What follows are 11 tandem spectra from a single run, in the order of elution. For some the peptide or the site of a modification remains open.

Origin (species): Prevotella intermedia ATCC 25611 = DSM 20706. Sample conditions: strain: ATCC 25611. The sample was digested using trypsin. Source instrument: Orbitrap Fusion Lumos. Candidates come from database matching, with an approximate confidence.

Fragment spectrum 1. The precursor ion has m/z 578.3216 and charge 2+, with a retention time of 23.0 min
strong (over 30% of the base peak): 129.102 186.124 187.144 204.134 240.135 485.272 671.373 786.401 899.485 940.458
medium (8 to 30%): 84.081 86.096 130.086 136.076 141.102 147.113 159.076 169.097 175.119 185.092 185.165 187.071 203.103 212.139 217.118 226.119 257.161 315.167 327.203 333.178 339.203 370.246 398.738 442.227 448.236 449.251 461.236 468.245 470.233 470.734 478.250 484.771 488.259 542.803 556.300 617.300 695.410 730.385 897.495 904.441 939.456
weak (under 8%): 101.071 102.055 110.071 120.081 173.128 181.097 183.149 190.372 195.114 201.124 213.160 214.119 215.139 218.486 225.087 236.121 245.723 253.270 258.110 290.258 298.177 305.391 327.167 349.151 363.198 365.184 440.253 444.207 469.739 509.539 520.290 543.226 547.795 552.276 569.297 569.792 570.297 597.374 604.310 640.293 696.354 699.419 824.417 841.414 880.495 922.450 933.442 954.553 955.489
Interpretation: AK[Carbamidomethyl]IDPLQEGK
Match confidence: leaning, 65%
Competing matches: [Carbamidomethyl]-AKIDPLQEGK (doubtful, 10%); anything else (doubtful, 25%)
Fragment assignments for the first candidate:
y6 671.373
b2-NH3 240.135
y2-H2O 186.124
y8 899.485
y1-H2O 129.102
y7 786.401
y2 204.134
b4 485.272
y1 147.113
y3-H2O 315.167
Imm-L/I 86.096
b3 370.246
y9^2+ 542.803
b2 257.161
y4 461.236
b6-H2O^2+ 339.203
y1-NH3 130.086
Imm-K-NH3 84.081
b6 695.410
b4-NH3 468.245
y3 333.178
Imm-E 102.055
y4-NH3 444.207
Imm-Q 101.071

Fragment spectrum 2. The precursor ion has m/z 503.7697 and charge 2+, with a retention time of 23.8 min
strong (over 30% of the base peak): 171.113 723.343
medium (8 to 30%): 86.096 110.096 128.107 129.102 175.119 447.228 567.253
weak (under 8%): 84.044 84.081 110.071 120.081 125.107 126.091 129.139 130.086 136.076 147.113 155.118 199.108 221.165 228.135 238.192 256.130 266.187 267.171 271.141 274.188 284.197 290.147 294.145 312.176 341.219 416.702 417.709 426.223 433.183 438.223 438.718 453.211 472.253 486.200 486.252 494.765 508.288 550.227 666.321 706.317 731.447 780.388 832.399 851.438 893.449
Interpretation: [Acetyl]-LKGVNYDR
Match confidence: leaning, 80%
Competing matches: LK[Acetyl]GVNYDR (doubtful, 5%); anything else (doubtful, 15%)
Fragment assignments for the first candidate:
y6 723.343
y1 175.119
Imm-L/I 86.096
y4 567.253
a1 128.107
Imm-Y 136.076
Imm-K-NH3 84.081
y5 666.321
b2-H2O 266.187
precursor-H2O^2+ 494.765
y7^2+ 426.223
b2-NH3 267.171
y7 851.438
b2 284.197
y6-NH3 706.317
y4-NH3 550.227
y7-NH3^2+ 417.709
y3 453.211
b3 341.219
internal GVN 271.141
y2 290.147

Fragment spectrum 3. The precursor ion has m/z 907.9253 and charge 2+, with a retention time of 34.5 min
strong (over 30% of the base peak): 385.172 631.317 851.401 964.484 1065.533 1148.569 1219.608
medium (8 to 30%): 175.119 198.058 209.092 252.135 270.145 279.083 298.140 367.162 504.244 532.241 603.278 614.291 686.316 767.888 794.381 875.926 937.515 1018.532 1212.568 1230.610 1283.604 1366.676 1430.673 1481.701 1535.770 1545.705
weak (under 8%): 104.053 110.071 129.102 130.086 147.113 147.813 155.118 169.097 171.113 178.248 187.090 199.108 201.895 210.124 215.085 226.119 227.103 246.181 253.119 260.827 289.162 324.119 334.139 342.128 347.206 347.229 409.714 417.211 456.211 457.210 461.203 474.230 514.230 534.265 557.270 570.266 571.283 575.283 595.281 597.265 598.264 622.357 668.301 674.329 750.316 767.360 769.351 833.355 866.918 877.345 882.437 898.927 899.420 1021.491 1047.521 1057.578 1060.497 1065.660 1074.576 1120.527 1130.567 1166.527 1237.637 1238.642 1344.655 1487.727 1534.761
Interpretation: [Delta:H(2)C(2)]-DKDFAM[Oxidation]TIGYPGSTNR
Match confidence: fairly confident, 85%
Competing matches: anything else (doubtful, 15%)
Fragment assignments:
y8 851.401
y6 631.317
y10 1065.533
y11-CH4SO 1148.569
b3 385.172
y12-CH4SO 1219.608
y9 964.484
y13-CH4SO 1366.676
y14-CH4SO 1481.701
b4 532.241
y6-NH3 614.291
b5 603.278
y7 794.381
y12 1283.604
b2 270.145
b2-H2O 252.135
y11 1212.568
b3-H2O 367.162
b6-CH4SO 686.316
precursor-CH4SO^2+ 875.926
y14 1545.705
a4 504.244
y13 1430.673
y1 175.119
y10-H2O 1047.521
b2-NH3 253.119
y2 289.162
b10-CH4SO 1120.527
b6 750.316
y5 534.265
a5 575.283
b10-H2O 1166.527
Imm-M 104.053
b4-H2O 514.230
y9-NH3^2+ 474.230
internal DFA 334.139
internal IG 171.113
b7-H2O 833.355

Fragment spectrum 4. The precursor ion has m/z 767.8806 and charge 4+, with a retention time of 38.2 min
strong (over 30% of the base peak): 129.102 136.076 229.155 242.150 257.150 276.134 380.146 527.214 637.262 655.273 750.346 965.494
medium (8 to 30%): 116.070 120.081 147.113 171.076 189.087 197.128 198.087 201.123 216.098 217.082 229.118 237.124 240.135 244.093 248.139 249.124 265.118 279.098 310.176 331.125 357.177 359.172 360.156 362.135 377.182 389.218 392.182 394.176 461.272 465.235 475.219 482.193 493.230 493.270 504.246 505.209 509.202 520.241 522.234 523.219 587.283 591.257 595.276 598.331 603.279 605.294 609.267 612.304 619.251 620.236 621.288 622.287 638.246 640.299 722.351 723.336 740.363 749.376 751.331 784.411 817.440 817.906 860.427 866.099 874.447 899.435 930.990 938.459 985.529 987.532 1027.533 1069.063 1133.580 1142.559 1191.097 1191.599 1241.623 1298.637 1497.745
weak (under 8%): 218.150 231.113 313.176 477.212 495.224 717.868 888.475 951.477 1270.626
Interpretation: unassigned

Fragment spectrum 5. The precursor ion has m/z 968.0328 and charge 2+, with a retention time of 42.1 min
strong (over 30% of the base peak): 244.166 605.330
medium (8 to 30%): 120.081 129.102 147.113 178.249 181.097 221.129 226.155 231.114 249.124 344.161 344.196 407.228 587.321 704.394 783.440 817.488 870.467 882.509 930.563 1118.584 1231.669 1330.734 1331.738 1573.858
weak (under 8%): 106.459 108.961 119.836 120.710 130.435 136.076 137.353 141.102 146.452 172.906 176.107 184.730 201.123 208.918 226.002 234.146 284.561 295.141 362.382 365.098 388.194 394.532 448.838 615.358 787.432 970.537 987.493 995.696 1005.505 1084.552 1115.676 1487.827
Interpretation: FTISADANK[Carbamidomethyl]LLVPTYPK
Match confidence: leaning, 75%
Competing matches: anything else (doubtful, 25%)
Fragment assignments:
y5 605.330
y2 244.166
b12 M+1 1331.738
b2 249.124
y1-H2O 129.102
b12 1330.734
b11 1231.669
a2 221.129
b10 1118.584
y3 407.228
y6 704.394
y5-H2O 587.321
y2-H2O 226.155
b3-H2O 344.196
Imm-F 120.081
y8 930.563
y1 147.113
b2-H2O 231.114
y7 817.488
y14 1573.858
y9 1115.676
b9 1005.505
internal IS 201.123
Imm-Y 136.076
y14^2+ 787.432
b9-H2O 987.493
y10^2+ 615.358

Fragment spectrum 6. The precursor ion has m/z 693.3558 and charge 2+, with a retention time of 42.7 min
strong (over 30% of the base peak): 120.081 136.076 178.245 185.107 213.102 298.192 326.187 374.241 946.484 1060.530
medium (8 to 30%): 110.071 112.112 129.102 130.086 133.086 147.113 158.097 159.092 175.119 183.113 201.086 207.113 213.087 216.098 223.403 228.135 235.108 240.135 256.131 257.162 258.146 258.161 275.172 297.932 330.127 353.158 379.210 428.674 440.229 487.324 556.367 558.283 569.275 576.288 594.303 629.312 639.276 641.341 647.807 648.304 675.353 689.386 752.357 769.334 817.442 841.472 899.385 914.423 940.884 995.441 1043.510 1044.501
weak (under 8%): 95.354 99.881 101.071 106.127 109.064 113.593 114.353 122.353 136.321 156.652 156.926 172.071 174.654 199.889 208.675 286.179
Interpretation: [Delta:H(2)C(2)]-IWNEQSDIVQK
Match confidence: leaning, 75%
Competing matches: anything else (doubtful, 25%)
Fragment assignments:
a2 298.192
y9 1060.530
b2 326.187
y3 374.241
y8 946.484
y1-H2O 129.102
y1 147.113
b3 440.229
y6 689.386
y7 817.442
y2-NH3 258.146
y2 275.172
Imm-W 159.092
b8-NH3 995.441
b7 899.385
y1-NH3 130.086
y4 487.324
a1 112.112
y2-H2O 257.162
b4 569.275
y9-NH3 1043.510
Imm-Q 101.071

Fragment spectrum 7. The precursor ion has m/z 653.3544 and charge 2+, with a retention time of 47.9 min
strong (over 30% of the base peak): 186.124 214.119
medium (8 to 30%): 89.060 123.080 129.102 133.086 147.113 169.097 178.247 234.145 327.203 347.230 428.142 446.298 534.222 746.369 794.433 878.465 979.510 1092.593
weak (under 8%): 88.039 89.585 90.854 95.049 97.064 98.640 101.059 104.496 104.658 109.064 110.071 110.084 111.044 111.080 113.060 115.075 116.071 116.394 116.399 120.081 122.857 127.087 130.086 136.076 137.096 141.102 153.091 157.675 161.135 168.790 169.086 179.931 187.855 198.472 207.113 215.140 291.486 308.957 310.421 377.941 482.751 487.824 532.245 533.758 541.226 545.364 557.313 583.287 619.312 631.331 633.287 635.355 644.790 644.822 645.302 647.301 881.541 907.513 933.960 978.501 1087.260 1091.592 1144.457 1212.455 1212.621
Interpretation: NVLTDW[Dioxidation]VVISK
Match confidence: fairly confident, 90%
Fragment assignments:
a2 186.124
b2 214.119
y9 1092.593
y8 979.510
y2 234.145
y4 446.298
y3 347.230
y1-H2O 129.102
b3 327.203
internal TDW[Dioxidation]V 534.222
y7 878.465
y1 147.113
y5 545.364
internal LT 215.140
y1-NH3 130.086
Imm-D 88.039

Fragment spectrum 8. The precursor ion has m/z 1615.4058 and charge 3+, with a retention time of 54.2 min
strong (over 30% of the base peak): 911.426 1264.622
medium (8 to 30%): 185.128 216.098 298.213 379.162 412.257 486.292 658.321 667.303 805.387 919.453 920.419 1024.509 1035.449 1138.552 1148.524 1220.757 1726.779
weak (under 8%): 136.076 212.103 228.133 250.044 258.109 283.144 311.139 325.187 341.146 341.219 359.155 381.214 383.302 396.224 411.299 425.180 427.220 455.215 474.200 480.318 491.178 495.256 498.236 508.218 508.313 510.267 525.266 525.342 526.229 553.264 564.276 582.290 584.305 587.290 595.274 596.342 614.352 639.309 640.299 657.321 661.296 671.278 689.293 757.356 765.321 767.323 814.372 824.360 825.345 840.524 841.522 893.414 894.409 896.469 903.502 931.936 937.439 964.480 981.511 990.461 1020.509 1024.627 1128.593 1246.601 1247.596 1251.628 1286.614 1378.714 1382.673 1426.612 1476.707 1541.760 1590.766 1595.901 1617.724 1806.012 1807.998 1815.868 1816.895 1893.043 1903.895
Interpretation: M[Oxidation]YYNVYIDDNTEPFEFKKSQYFYIDNDMINIPFNYQDK picked at isotope +3
Match confidence: tentative, 45%
Competing matches: MYYNVYIDDNTEP[Oxidation]FEFKKSQYFYIDNDMINIPFNYQDK picked at isotope +3 (doubtful, 30%); MYYNVYIDDNTEPFEFKKSQYFYIDNDM[Oxidation]INIPFNYQDK picked at isotope +3 (doubtful, 10%); anything else (doubtful, 15%)
Fragment assignments for the first candidate:
y7 911.426
y9 1138.552
internal SQY 379.162
y14 1726.779
y5 667.303
y8 1024.509
b18-H2O^2+ 1148.524
internal PFNYQD 765.321
y10 1251.628
y7-H2O M+1 894.409
internal INI 341.219
internal NIP 325.187
y7-H2O 893.414
y6 814.372
internal SQYF 526.229
y11 1382.673
y4 553.264
Imm-Y 136.076
internal YFYI 587.290
internal YFY 474.200
internal FNY 425.180

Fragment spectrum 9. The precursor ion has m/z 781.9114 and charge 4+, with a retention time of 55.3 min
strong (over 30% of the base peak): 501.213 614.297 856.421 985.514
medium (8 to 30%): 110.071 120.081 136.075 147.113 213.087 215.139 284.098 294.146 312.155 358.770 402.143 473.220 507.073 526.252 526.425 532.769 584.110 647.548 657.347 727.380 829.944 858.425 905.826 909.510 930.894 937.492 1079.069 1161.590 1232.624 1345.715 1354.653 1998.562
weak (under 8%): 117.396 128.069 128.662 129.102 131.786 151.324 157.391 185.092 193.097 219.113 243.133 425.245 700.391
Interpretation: [Acetyl]-GGMNVILEISVPDVVDVLADHKTDAAYLK
Match confidence: tentative, 40%
Competing matches: anything else (tentative, 60%)
Fragment assignments:
y18^2+ 985.514
b5 501.213
b6 614.297
b8 856.421
internal VPD 312.155
b7 727.380
y18^3+ 657.347
y12 1345.715
internal PD 213.087
internal PDVVD 526.252
y11 1232.624
Imm-Y 136.075
y15^2+ 829.944
a5 473.220
b4 402.143
y10 1161.590
y1 147.113
y8 909.510
Imm-H 110.071
internal LE-CO 215.139
internal LE 243.133
internal PD-CO 185.092
y1-H2O 129.102

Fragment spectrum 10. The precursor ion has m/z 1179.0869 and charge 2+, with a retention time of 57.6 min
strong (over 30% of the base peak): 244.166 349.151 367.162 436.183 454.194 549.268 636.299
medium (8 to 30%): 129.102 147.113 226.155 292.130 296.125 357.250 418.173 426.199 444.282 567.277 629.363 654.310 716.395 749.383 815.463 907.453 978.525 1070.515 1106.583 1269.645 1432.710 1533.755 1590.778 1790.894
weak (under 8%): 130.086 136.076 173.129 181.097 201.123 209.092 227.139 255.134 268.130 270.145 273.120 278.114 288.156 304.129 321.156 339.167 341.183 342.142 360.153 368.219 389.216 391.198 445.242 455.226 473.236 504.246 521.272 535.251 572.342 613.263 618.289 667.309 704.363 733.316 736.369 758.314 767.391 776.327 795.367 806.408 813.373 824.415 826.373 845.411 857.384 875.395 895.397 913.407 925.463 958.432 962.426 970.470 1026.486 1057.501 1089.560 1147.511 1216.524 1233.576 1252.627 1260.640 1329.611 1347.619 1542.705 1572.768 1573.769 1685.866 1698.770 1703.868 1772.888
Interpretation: QAS[Dehydrated]ANLSLGTYYQYVSGQSIPK
Match confidence: leaning, 80%
Competing matches: anything else (doubtful, 20%)
Fragment assignments:
y2 244.166
y14 1590.778
y7 716.395
y11 1269.645
y9 978.525
y8 815.463
y2-H2O 226.155
y6 629.363
y3 357.250
y12 1432.710
y1 147.113
y10 1106.583
y16 1790.894
y4 444.282
b11-H2O 1070.515
y1-H2O 129.102
b10-H2O 907.453
internal YQ 292.130
y13 1533.755
b9 824.415
internal LS 201.123
y14-NH3 1573.769
y15 1703.868
y14-H2O 1572.768
y10-NH3 1089.560
Imm-Y 136.076
y16-H2O 1772.888
y5 572.342
b10 925.463
internal SGQ 273.120
b14 1542.705
y1-NH3 130.086
internal LS-CO 173.129
internal QYV 391.198
y15-H2O 1685.866
b12-H2O 1233.576
y11-NH3 1252.627
y2-NH3 227.139
internal SGQS 360.153
b9-H2O 806.408

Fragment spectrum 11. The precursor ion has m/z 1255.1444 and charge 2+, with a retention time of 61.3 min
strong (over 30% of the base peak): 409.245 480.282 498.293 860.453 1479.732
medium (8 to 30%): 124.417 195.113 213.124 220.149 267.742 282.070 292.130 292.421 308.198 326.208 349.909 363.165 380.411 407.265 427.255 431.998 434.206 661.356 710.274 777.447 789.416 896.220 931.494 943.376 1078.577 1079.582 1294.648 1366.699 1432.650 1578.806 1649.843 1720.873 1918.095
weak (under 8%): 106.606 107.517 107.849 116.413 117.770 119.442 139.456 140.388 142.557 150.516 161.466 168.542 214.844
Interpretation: [Delta:H(2)C(2)]-VSLTAYQAAVNATDATEQELFLK
Match confidence: fairly confident, 90%
Fragment assignments:
b4-H2O 409.245
b5-H2O 480.282
b8 860.453
b5 498.293
y13 1479.732
b4 427.255
b6 661.356
y15 1649.843
b2 213.124
b3-H2O 308.198
y16 1720.873
b3 326.208
y11 1294.648
y3 407.265
y14 1578.806
y6 777.447
b7 789.416
internal AYQ 363.165
b9 931.494
b2-H2O 195.113
y9 1078.577
internal YQ 292.130
internal AYQA 434.206